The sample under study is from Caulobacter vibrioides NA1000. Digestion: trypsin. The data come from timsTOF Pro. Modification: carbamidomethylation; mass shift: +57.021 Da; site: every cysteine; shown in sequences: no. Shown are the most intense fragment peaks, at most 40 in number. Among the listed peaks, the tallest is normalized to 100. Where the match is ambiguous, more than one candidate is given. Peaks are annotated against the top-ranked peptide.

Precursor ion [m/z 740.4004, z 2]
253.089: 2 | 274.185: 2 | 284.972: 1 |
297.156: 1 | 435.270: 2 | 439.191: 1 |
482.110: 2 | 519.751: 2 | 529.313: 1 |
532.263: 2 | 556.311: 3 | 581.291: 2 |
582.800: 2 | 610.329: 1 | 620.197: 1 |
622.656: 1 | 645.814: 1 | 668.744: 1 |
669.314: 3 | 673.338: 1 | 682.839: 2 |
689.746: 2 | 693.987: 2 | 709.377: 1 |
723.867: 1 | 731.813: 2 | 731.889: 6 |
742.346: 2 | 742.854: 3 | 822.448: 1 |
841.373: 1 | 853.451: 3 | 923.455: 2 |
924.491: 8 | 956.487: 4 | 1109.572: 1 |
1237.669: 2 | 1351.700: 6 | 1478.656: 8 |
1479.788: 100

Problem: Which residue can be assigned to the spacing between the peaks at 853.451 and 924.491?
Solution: A gap of 71.040 fits alanine (A), residue mass 71.037.

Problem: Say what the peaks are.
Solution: 274.185 -> y2 | 532.263 -> y4 | 556.311 -> b5 | 610.329 -> b6-17 | 731.889 -> prec-17^2 | 853.451 -> y7 | 924.491 -> y8 | 1237.669 -> y11 | 1351.700 -> y12 | 1479.788 -> prec

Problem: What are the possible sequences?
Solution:
1) KNEALAIAHEEVR (confidence 0.99)

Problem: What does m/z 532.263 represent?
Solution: m/z 532.263 is assigned as y4, that is, the last 4 residues (EEVR), charge 1+.

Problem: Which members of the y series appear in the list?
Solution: y2, y4, y7, y8, y11 and y12.

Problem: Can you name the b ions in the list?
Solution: b5.